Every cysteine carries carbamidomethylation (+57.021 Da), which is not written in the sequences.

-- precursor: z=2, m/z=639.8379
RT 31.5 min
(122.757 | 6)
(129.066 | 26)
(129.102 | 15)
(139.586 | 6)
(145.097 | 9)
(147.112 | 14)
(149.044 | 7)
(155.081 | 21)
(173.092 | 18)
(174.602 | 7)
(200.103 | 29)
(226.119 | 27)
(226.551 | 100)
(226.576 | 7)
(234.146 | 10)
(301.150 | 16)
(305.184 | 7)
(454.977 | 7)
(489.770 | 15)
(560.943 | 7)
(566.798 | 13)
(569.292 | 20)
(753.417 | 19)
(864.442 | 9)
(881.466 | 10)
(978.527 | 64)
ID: GAATPQLAYTASK
Conf.: 0.99
Formula: C56H91N15O19 | Theoretical neutral mass: 1277.6616 Da | Explained intensity: 70% | Precursor neutral mass: 1277.661 Da
Peak labels:
m/z 129.07: b2
m/z 129.10: y1-H2O
m/z 145.10: internal AT-CO
m/z 147.11: y1
m/z 155.08: internal AT-H2O
m/z 173.09: internal AT
m/z 200.10: b3
m/z 226.12: internal PQ
m/z 234.15: y2
m/z 301.15: b4
m/z 305.18: y3
m/z 489.77: y9^2+
m/z 566.80: y11-H2O^2+
m/z 569.29: y5
m/z 753.42: y7
m/z 864.44: y8-NH3
m/z 881.47: y8
m/z 978.53: y9

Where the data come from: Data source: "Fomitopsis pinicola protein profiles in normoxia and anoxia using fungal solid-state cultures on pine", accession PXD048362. Sampled organism(s): Fomitopsis pinicola. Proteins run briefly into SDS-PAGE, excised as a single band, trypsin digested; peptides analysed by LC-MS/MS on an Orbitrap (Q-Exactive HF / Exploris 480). Proteins were digested with trypsin. The mass spectrometer was Orbitrap Exploris 480.